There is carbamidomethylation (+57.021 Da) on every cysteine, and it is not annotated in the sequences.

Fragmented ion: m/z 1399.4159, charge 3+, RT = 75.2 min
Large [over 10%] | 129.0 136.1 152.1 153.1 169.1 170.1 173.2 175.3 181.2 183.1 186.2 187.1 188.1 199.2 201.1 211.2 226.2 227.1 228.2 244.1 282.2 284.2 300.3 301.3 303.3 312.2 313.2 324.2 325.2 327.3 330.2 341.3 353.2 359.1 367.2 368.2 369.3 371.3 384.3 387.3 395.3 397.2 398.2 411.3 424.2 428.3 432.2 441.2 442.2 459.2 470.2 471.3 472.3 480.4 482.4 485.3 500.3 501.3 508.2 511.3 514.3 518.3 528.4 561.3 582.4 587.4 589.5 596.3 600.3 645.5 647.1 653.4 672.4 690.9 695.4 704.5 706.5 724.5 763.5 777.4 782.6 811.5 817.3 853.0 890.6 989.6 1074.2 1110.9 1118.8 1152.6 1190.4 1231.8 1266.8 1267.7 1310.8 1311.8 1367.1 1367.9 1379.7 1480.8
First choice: SLEGLSPTNKPSVPILAIPTTAGTAAEVTINYVITDEEKR
Posterior probability: 99%
Mods: none; Molecular formula: C185H307N47O63; Calculated monoisotopic mass: 4195.2264 Da; Precursor error: -0.1 ppm; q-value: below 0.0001; Species: Escherichia coli; Observed mass: 4195.226 Da
Peak assignments: 561.3 = y4, 136.1 = Imm-Y, 890.6 = y7, 1310.8 = b13, 1266.8 = y10, 201.1 = b2, 330.2 = b3, 175.3 = y1, 777.4 = y6, 587.4 = b6, 387.3 = b4, 1480.8 = y12, 183.1 = b2-H2O, 1311.8 = b13 iso1, 303.3 = y2, 173.2 = a2, 500.3 = b5, 369.3 = b4-H2O, 1379.7 = y11, 704.5 = b14++, 1152.6 = y9, 1267.7 = y10 iso1, 989.6 = y8, 853.0 = b17++, 1190.4 = y22++, 514.3 = b10++, 432.2 = y3, 482.4 = b5-H2O

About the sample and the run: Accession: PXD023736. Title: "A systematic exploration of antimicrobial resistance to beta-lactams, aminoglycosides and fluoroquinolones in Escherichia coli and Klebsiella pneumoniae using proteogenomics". The sample originates from Escherichia coli. Clinical Escherichia coli and Klebsiella pneumoniae isolates were profiled by whole genome sequencing, broth microdilution susceptibility testing and shotgun proteomics to see which antimicrobial resistance proteins can be detected by LC-MS/MS and explain resistance to beta-lactams, aminoglycosides and fluoroquinolones. Protein abundances, including porins, were compared between resistant and susceptible isolates. Sample details: material: cell pellet; medium: Mueller-Hinton II broth; time: overnight culture. Proteins were proteolysed with trypsin. Spectra were recorded on Orbitrap Fusion Lumos using HCD fragmentation. Expect fragment mass errors of up to 0.5 m/z.